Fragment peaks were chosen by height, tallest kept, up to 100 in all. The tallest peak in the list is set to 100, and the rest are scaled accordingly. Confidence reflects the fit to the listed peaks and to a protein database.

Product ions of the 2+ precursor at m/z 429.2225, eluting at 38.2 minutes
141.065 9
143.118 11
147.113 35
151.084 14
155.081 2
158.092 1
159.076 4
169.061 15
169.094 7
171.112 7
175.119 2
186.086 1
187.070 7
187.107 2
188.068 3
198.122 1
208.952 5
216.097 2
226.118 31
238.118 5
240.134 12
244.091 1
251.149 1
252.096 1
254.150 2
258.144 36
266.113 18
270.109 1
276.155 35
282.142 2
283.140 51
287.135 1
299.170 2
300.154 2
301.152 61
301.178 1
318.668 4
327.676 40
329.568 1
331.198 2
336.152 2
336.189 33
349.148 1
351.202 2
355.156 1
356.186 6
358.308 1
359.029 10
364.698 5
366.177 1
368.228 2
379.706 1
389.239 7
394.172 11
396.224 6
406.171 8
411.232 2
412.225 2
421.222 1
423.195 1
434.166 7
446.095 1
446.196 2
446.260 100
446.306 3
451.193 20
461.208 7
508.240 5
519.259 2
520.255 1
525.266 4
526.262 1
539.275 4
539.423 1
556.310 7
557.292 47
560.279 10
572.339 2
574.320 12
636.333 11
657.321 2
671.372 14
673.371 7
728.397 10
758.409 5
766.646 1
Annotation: {"147.113": "y1", "276.155": "y2", "389.239": "y3", "446.260": "y4", "574.320": "y5", "671.372": "y6", "336.189": "y6²⁺", "728.397": "y7", "364.698": "y7²⁺", "187.070": "b2", "258.144": "y2-H2O", "556.310": "y5-H2O", "557.292": "y5-NH3", "327.676": "y6-NH3²⁺", "356.186": "y7-NH3²⁺", "169.061": "b2-H2O", "266.113": "b3-H2O", "394.172": "b4-H2O", "451.193": "b5-H2O", "159.076": "a2", "143.118": "int(GI-CO)", "155.081": "int(GP)", "158.092": "int(QG-CO)", "171.112": "int(GI)", "186.086": "int(QG)", "198.122": "int(PQ-CO)", "226.118": "int(PQ)", "282.142": "int(GIE-H2O)", "283.140": "int(GPQ)", "299.170": "int(QGI)", "300.154": "int(GIE)", "396.224": "int(PQGI)", "525.266": "int(PQGIE)"}
Call: EGPQGIEK (confidence 0.99)
Chemical formula: C36H60N10O14
Precursor mass error: +1.6 ppm
Matched intensity: 70%
Backbone bonds with an ion: 7 of 7
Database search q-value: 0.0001
Observed mass: 856.430 Da
Order not fixed by the main ion series: none

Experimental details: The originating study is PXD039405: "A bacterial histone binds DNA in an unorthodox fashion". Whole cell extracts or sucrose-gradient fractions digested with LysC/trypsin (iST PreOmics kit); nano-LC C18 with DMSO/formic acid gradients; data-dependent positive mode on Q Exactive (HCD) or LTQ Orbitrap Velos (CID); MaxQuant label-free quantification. Recorded for this sample: organism: Bdellovibrio bacteriovorus; material: cells; extract: whole cell extract; method: Q Exactive, HCD, 120 min gradient. The digesting enzyme was trypsin. Fragmentation used: HCD.